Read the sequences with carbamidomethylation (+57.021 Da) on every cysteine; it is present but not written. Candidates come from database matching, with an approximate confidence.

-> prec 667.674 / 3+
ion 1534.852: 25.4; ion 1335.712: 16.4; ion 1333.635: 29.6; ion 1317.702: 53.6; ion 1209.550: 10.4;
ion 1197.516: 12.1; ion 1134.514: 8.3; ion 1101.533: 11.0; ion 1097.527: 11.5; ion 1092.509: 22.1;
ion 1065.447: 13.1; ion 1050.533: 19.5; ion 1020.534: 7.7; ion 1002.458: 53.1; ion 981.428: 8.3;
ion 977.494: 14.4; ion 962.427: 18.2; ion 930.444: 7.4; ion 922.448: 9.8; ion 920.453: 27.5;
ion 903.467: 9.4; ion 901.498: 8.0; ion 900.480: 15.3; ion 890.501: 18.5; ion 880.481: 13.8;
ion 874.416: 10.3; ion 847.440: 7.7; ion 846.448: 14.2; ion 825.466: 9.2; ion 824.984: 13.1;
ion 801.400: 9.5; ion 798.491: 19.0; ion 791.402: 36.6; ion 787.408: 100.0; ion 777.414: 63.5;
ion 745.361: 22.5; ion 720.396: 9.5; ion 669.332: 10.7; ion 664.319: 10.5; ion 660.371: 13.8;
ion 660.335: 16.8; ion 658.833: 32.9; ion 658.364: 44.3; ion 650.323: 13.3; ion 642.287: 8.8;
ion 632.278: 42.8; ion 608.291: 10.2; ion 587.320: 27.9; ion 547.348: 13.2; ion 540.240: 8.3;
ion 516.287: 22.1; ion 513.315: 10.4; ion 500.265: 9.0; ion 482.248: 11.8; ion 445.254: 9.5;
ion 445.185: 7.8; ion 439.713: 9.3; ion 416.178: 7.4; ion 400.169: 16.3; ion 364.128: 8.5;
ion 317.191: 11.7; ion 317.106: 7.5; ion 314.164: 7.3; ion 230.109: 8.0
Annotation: 317.191 [y3 +AAR], 445.254 [y4 +Q], 516.287 [y5 +A], 587.320 [y6 +A], 658.364 [y7 +A], 787.408 [y8 +E], 900.480 [y9 +L], 632.278 [b5], 745.361 [b6 +L], 874.416 [b7 +E], 1002.458 [b8 +Q], 1101.533 [b9 +V]
First choice: LHEDHLEQVLEAAAQAAR
Conf.: firm, 99%
Mods: none
Molecular formula: C85H137N27O29
Monoisotopic mass: 2000.0076 Da
Bond coverage: 11 of 17
From protein: Exosome complex component RRP41 (Exosc4, Q921I9)
Location: 205-222
Protein's organism: Mus musculus
Order taken from the database: L1-H5, A16-R18

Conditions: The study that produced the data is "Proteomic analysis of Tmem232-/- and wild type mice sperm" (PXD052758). The biological material was derived from Mus musculus. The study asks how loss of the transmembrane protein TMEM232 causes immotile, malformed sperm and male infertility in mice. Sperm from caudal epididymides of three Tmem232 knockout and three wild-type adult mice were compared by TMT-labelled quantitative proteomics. Recorded for this sample: material: sperm from caudal epididymis; time: 8 weeks old; multiplexed genotypes: Tmem232 knockout and wild type. The protease here was trypsin. Spectra were acquired on timsTOF Pro. Processing: isotope clusters collapsed and converted to charge 1; other peaks left as measured.